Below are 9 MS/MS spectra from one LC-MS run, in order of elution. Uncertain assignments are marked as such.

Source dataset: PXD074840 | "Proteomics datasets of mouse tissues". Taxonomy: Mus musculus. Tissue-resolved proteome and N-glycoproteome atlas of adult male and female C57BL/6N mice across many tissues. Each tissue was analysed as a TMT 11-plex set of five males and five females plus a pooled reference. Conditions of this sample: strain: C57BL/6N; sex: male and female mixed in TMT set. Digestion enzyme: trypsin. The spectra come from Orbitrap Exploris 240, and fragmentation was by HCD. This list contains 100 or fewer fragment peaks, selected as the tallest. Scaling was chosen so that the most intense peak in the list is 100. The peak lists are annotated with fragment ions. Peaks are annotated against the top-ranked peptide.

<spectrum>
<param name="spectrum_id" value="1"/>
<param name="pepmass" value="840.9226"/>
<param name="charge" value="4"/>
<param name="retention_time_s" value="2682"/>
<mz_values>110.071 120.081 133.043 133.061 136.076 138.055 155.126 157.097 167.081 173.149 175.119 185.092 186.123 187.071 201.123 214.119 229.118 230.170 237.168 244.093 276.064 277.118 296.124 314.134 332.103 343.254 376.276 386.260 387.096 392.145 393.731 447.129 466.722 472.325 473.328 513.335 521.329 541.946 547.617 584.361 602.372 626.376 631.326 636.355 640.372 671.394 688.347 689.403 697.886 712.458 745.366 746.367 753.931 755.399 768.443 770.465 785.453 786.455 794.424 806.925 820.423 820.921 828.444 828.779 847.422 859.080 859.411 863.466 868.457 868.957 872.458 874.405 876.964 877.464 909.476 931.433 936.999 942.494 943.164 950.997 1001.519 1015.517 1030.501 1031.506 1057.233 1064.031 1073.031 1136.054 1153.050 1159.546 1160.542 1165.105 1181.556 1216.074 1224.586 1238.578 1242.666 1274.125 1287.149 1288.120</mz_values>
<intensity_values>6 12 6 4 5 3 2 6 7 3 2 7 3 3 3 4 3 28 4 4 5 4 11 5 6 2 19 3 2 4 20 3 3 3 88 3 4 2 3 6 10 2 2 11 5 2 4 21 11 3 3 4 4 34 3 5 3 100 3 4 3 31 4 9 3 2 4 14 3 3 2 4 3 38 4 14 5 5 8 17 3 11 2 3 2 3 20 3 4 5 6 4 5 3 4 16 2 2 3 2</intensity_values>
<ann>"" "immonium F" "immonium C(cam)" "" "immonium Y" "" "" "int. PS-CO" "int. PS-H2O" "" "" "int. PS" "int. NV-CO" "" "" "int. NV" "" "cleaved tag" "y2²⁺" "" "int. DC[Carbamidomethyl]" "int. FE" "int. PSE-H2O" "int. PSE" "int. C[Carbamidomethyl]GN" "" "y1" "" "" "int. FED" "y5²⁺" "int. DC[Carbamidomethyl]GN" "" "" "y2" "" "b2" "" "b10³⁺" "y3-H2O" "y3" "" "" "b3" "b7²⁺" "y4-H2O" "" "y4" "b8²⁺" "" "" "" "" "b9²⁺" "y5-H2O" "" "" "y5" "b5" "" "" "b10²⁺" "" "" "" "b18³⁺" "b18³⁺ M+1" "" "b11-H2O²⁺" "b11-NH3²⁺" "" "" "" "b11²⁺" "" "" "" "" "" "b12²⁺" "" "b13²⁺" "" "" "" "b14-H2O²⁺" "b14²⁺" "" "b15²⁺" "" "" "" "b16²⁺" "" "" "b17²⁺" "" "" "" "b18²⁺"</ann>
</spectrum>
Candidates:
1. YK[TMT6plex]DSAQK[TMT6plex]DDMIFEDC[Carbamidomethyl]GNVPSEPK[TMT6plex] (confidence 99%)
PTMs: a TMT 6/10/11-plex tag on K2, a TMT 6/10/11-plex tag on K7, carbamidomethylation on C15 and a TMT 6/10/11-plex tag on K23
Residues the ladder does not order: Y1-K2, S4-A5, Q6-K7

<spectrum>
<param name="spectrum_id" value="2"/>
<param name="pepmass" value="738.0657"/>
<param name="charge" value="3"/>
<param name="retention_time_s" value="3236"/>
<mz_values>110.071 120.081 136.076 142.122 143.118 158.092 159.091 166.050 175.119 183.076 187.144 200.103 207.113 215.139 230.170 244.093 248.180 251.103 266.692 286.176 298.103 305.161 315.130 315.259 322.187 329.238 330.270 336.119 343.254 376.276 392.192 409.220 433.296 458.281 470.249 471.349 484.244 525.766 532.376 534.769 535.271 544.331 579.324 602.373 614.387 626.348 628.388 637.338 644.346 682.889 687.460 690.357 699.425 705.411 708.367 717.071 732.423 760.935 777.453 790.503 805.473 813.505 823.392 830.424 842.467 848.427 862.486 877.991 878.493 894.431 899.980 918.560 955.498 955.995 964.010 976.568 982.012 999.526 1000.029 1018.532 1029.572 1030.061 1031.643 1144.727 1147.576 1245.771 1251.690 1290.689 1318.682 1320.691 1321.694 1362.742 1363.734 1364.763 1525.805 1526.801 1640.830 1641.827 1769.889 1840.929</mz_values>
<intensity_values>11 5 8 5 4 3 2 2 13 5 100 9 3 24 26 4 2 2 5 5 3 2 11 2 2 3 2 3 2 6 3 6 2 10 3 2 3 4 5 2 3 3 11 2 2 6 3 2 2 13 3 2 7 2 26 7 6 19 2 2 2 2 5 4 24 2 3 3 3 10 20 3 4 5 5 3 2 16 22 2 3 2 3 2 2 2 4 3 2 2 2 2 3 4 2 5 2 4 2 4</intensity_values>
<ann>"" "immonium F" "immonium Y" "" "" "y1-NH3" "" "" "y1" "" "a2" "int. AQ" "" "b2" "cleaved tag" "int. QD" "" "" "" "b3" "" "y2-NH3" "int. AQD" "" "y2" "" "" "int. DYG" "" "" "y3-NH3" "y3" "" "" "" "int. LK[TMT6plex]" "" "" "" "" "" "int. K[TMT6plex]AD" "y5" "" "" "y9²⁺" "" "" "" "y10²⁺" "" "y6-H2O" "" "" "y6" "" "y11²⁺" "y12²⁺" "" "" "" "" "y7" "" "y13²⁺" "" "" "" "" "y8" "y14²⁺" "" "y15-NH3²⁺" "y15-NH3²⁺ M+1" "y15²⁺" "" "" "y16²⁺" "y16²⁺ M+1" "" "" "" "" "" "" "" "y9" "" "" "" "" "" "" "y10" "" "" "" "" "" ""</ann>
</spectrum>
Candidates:
1. TIAQDYGVLK[TMT6plex]ADEGISFR (confidence 99%)
PTMs: a TMT 6/10/11-plex tag on K10
Residues the ladder does not order: T1-I2, G14-I15

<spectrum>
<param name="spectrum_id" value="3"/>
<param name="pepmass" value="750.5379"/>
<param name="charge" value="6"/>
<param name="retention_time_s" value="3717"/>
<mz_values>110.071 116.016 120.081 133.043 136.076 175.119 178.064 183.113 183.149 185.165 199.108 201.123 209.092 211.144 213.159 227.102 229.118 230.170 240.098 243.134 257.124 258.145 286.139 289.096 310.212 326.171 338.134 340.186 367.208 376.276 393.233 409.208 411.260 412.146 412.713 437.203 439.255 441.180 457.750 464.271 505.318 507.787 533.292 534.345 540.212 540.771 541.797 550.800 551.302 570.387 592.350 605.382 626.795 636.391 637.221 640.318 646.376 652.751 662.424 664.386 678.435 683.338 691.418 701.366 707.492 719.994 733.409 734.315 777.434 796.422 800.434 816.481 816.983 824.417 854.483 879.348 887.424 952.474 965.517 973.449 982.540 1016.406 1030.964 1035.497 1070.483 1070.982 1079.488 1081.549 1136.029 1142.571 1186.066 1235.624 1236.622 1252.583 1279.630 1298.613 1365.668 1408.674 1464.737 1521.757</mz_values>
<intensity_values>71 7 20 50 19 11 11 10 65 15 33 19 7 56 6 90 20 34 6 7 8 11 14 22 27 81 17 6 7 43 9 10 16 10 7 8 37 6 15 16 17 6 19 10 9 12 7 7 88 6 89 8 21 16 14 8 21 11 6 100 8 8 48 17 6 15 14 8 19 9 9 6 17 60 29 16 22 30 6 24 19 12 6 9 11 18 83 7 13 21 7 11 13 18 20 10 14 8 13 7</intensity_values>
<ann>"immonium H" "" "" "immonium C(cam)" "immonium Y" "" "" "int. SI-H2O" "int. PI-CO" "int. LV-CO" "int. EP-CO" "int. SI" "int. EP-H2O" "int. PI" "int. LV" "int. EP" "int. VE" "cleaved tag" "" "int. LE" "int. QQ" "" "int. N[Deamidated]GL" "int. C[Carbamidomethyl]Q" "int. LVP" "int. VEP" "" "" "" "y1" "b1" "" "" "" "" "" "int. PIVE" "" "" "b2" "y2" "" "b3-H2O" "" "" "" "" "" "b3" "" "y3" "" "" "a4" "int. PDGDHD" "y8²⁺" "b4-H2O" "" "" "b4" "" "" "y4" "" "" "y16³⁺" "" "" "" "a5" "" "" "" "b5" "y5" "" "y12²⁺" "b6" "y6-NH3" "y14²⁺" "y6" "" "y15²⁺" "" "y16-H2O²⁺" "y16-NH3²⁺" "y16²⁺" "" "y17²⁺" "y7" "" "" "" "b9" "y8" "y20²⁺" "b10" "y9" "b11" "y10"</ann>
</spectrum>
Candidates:
1. [TMT6plex]-YASIC[Carbamidomethyl]QQN[Deamidated]GLVPIVEPEVLPDGDHDLEHC[Carbamidomethyl]QYVSEK[TMT6plex] (confidence 90%)
PTMs: a TMT 6/10/11-plex tag on the N-terminus, carbamidomethylation on C5, deamidation on N8, carbamidomethylation on C29 and a TMT 6/10/11-plex tag on K35
Residues the ladder does not order: Q7-G9, P12-E15, P16-V18, G22-D23, H24-D25

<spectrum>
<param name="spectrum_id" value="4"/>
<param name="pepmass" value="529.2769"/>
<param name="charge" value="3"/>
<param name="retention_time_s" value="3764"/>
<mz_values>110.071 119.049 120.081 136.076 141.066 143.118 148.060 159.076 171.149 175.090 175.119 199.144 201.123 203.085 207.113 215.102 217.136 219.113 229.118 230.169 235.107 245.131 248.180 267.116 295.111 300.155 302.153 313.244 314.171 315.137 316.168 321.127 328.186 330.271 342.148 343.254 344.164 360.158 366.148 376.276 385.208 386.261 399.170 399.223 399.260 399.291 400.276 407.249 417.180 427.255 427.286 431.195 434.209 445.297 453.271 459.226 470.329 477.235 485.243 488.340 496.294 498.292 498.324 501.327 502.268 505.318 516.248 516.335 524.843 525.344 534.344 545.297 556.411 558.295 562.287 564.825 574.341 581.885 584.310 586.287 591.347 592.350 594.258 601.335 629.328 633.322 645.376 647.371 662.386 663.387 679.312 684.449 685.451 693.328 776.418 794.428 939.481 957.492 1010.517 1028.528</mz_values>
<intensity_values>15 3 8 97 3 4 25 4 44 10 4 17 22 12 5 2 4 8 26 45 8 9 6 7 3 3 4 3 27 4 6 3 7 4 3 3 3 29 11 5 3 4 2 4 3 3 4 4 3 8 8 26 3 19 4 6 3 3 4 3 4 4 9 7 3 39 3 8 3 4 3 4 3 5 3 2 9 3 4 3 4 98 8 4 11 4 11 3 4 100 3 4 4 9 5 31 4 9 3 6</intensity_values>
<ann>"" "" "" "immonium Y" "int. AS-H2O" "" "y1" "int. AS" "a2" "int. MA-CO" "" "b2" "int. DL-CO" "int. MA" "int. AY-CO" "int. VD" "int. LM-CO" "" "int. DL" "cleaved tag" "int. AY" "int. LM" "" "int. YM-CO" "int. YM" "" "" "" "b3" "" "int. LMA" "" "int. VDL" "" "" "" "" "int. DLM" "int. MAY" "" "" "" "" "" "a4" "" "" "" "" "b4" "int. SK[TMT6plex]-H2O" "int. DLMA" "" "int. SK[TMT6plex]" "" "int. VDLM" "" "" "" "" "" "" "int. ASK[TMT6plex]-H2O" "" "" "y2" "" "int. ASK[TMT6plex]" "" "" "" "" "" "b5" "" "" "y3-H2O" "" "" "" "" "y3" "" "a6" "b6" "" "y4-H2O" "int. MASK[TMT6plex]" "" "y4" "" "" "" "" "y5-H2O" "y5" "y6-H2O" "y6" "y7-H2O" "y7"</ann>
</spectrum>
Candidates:
1. VVDLMAYMASK[TMT6plex]E (confidence 99%)
PTMs: a TMT 6/10/11-plex tag on K11
Residues the ladder does not order: none

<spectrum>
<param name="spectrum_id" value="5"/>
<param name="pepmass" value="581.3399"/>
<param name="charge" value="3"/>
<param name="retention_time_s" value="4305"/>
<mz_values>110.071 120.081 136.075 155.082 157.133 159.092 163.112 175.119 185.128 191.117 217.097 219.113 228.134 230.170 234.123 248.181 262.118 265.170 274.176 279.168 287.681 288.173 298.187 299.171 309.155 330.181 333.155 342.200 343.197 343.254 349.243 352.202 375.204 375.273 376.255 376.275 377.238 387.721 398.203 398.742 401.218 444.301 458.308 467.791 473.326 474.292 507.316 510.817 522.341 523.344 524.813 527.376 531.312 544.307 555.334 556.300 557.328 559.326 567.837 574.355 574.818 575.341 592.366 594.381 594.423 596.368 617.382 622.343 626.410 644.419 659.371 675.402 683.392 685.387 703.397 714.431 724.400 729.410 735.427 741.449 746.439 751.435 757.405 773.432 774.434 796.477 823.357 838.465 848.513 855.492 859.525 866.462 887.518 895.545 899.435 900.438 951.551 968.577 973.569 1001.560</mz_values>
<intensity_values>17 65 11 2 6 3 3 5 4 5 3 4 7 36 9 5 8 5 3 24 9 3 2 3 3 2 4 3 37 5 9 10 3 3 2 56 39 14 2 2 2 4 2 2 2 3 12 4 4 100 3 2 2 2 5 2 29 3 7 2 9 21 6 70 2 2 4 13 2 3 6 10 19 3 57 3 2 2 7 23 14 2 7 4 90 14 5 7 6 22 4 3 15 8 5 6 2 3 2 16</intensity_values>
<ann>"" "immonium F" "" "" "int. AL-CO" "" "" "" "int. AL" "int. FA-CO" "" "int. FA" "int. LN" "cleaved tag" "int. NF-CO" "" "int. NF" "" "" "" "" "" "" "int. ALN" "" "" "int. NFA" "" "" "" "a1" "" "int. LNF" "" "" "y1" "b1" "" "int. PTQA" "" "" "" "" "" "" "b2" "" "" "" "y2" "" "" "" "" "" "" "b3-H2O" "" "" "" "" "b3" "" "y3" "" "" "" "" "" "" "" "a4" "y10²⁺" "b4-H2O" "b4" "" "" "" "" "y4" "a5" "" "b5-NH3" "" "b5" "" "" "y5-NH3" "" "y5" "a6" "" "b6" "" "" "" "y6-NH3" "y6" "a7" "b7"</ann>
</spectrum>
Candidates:
1. [TMT6plex]-FPTQALNFAFK[TMT6plex] (confidence 99%)
PTMs: a TMT 6/10/11-plex tag on the N-terminus and a TMT 6/10/11-plex tag on K11
Residues the ladder does not order: none

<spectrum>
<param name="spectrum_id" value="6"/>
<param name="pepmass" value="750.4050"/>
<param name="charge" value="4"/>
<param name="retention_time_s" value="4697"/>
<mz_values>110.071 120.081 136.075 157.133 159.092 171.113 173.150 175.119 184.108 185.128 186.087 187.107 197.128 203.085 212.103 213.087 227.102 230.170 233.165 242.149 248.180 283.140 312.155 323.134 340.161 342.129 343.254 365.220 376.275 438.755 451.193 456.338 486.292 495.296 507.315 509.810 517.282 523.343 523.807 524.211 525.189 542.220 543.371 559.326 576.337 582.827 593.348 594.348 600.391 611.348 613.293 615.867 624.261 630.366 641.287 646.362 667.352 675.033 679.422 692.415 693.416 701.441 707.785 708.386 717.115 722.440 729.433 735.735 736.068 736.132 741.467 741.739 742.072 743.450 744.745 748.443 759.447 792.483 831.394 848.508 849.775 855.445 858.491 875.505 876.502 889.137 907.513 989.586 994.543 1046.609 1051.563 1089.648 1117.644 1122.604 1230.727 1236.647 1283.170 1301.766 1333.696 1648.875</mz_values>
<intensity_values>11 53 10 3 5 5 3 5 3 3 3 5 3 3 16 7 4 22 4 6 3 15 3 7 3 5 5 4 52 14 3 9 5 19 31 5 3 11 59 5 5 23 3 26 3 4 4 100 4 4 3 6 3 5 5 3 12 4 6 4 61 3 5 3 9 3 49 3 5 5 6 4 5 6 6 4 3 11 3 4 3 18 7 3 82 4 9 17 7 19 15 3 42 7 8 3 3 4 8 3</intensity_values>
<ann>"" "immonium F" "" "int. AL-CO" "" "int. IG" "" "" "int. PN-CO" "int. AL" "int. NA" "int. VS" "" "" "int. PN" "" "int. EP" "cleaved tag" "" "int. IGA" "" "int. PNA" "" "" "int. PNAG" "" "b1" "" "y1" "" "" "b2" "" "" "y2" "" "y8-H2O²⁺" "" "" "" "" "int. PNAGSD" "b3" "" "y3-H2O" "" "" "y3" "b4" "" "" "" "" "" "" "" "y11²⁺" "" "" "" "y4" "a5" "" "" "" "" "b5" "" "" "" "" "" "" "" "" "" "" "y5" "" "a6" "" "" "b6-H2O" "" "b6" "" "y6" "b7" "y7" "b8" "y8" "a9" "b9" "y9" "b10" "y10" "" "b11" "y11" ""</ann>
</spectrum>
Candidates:
1. [TMT6plex]-LISGEFIGALAM[Oxidation]SEPNAGSDVVSMK[TMT6plex] picked at isotope +1 (confidence 90%)
PTMs: a TMT 6/10/11-plex tag on the N-terminus, oxidation on M12 and a TMT 6/10/11-plex tag on K25
Residues the ladder does not order: M12-E14

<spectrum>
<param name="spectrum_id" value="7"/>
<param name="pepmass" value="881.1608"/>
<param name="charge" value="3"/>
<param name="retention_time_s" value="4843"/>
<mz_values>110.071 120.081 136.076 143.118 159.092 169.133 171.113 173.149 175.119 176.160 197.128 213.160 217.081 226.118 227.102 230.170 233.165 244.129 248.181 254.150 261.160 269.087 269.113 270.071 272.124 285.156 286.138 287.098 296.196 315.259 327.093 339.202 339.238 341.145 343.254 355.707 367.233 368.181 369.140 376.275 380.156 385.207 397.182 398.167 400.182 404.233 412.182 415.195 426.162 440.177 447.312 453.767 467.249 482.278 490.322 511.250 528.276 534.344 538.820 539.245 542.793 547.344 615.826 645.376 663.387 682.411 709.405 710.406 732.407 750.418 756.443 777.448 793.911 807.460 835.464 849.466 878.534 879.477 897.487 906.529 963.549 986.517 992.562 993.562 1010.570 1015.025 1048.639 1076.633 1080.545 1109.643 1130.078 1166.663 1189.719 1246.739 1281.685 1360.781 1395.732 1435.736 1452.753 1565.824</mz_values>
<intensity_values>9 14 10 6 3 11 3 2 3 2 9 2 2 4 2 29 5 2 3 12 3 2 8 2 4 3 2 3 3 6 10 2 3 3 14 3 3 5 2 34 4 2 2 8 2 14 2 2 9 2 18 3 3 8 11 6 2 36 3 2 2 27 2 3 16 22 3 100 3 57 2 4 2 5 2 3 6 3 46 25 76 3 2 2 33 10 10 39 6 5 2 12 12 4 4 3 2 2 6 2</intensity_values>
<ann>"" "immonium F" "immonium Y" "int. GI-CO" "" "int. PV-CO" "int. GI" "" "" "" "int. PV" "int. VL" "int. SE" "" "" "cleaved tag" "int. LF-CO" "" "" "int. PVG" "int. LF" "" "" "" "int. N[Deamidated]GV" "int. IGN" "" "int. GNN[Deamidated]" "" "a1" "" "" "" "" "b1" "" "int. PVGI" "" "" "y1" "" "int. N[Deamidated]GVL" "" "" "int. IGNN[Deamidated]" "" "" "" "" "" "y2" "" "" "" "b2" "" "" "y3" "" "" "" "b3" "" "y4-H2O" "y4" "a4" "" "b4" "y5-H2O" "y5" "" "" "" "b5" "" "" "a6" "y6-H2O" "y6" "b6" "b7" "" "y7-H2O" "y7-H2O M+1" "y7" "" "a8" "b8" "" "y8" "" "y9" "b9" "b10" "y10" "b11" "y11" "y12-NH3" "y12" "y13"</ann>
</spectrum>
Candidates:
1. [TMT6plex]-IFGYPVGIIGNN[Deamidated]GVLFSESAK[TMT6plex] (confidence 99%)
PTMs: a TMT 6/10/11-plex tag on the N-terminus, deamidation on N12 and a TMT 6/10/11-plex tag on K21
Residues the ladder does not order: none

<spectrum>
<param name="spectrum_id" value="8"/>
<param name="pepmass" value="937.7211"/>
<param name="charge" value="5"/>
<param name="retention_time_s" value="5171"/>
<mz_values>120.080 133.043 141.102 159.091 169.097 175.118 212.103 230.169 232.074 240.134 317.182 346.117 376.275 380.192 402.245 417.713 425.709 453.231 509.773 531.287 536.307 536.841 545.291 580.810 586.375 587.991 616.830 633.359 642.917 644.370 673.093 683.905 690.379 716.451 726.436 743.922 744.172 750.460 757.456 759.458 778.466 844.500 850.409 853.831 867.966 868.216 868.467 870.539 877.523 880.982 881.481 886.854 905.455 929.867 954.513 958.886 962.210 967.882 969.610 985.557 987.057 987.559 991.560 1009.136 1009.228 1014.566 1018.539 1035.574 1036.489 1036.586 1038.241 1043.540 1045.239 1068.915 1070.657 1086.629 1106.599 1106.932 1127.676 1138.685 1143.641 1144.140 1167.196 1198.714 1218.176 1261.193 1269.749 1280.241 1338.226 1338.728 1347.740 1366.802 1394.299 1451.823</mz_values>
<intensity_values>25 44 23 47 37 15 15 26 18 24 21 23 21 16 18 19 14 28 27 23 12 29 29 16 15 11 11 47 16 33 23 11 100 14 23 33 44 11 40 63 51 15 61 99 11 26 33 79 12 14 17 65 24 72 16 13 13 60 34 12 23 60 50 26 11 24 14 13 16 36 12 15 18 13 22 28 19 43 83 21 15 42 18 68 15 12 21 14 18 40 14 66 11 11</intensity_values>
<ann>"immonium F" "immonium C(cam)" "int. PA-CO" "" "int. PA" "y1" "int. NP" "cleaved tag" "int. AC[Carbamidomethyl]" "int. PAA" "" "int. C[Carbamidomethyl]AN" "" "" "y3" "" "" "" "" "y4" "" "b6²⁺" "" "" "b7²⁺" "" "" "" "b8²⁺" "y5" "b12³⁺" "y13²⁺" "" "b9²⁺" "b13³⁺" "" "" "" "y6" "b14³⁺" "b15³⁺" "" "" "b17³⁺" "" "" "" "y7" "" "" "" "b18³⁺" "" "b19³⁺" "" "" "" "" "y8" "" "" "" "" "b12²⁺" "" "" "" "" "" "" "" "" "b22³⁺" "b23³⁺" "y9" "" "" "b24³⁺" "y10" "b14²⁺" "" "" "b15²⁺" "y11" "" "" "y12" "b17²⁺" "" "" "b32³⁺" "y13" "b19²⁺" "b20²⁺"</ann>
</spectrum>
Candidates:
1. [TMT6plex]-SLLGK[TMT6plex]DVLFLK[TMT6plex]DC[Carbamidomethyl]VGPEVEN[Deamidated]AC[Carbamidomethyl]ANPAAGTVILLENLR (confidence 40%)
2. [TMT6plex]-SLLGK[TMT6plex]DVLFLK[TMT6plex]DC[Carbamidomethyl]VGPEVENAC[Carbamidomethyl]ANPAAGTVILLENLR picked at isotope +1 (confidence 35%)
3. [TMT6plex]-SLLGK[TMT6plex]DVLFLK[TMT6plex]DC[Carbamidomethyl]VGPEVENAC[Carbamidomethyl]AN[Deamidated]PAAGTVILLENLR (confidence 15%)

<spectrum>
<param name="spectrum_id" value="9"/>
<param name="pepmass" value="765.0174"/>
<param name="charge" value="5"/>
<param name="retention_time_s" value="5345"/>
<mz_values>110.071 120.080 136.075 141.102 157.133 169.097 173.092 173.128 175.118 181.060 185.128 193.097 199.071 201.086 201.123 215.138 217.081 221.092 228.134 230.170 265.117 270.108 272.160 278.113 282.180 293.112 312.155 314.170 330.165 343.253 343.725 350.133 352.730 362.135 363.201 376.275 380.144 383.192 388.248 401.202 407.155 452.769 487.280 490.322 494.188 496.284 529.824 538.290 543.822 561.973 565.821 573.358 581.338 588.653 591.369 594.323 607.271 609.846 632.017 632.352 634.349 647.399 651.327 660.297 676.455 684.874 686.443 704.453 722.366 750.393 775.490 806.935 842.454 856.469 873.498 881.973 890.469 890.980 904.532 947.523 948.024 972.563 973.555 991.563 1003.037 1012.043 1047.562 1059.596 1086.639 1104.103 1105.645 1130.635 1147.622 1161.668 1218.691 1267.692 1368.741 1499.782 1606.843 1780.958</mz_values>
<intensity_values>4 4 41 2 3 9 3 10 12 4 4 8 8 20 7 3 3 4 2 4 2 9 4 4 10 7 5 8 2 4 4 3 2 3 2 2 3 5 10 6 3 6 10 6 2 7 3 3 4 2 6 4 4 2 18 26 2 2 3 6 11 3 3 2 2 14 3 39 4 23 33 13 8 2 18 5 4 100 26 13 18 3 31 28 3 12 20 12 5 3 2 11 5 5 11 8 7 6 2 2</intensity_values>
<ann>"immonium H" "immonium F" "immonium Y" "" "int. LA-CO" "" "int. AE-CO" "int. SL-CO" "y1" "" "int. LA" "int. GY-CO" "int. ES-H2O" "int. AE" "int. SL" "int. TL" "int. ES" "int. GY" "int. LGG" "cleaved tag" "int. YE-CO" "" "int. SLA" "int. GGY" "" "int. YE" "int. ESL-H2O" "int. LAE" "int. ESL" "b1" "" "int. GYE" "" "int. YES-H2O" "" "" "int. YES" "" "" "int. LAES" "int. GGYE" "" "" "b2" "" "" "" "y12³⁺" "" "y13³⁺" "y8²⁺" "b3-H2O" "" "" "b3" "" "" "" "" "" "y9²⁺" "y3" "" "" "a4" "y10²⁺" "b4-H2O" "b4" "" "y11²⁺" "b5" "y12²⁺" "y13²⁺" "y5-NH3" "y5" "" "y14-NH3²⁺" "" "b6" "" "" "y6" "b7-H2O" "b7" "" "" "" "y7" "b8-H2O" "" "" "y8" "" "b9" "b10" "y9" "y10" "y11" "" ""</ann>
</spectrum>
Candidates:
1. [TMT6plex]-LFTLAESLGGYESLAELP[Oxidation]AIMTHASVPEK[TMT6plex]DR picked at isotope +1 (confidence 90%)
PTMs: a TMT 6/10/11-plex tag on the N-terminus, oxidation on P18 and a TMT 6/10/11-plex tag on K29
Residues the ladder does not order: L8-G9, Y11-P18, P27-E28, K29-D30